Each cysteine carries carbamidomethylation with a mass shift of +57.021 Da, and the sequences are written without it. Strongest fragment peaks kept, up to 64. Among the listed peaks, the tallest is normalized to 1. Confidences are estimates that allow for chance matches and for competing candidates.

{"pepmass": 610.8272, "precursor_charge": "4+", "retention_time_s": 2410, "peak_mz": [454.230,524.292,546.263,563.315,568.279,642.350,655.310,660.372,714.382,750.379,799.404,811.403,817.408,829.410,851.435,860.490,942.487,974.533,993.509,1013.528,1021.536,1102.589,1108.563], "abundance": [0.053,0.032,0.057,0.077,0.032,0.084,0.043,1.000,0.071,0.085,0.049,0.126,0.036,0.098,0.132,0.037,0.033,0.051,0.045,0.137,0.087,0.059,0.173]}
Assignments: {"563.315": "y5", "660.372": "y6 +P", "860.490": "y8 +SI", "974.533": "y9 +N", "1102.589": "y10 +Q", "714.382": "y13 2+ +PEV", "829.410": "b8", "942.487": "b9 +L", "1013.528": "b10 +A", "642.350": "y6-H2O", "524.292": "b5-H2O", "811.403": "b8-H2O", "454.230": "int(PEVQ)", "568.279": "int(PEVQN)", "655.310": "int(PEVQNS)"}
Top hit: PVPFTAESLAPEVQNSIPSSLTR
Probability: 0.90
Modified residues: none
Calculated mass: 2439.2646 Da
Precursor mass error: +6.2 ppm
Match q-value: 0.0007

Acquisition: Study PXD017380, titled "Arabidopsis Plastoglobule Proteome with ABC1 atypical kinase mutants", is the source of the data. Source species: Arabidopsis thaliana. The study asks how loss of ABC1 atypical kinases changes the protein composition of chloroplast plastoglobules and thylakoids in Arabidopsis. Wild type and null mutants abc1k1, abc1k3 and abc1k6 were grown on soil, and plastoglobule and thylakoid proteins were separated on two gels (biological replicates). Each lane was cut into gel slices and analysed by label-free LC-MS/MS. Experimental condition: strain: Col-0; time: 2.5 weeks growth; medium: soil, 16 hour photoperiod. Digestion of the proteins employed trypsin. Instrument = Q Exactive.